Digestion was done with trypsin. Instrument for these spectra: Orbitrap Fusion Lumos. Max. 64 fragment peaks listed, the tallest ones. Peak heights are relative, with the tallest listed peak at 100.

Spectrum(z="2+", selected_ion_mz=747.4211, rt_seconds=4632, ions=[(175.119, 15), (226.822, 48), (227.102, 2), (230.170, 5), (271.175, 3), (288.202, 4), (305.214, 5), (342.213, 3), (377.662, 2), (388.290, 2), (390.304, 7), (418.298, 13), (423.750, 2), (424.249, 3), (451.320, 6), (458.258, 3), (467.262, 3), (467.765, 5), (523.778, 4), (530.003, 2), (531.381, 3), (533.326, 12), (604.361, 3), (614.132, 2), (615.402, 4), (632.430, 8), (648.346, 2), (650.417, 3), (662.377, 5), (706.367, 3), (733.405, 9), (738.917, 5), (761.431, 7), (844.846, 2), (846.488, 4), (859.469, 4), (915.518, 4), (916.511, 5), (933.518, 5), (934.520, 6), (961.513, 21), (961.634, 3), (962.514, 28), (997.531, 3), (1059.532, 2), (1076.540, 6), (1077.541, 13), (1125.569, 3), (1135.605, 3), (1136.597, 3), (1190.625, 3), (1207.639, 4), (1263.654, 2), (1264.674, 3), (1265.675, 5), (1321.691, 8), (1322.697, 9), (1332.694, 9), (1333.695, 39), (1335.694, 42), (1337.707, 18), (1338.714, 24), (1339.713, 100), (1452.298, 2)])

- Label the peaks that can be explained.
  175.119 y1, 271.175 y2-17, 288.202 y2, 305.214 intact tag, 342.213 y3-17, 390.304 a1, 418.298 b1, 533.326 b2, 604.361 b3, 648.346 y6, 733.405 b4, 761.431 y7, 846.488 b5, 915.518 b6-18, 933.518 b6, 934.520 b6 isotope, 961.513 y9, 1076.540 y10, 1135.605 b8

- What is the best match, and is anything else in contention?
  * [TMTpro]-IDAELSMAALR, high

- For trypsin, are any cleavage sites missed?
  Count: 0.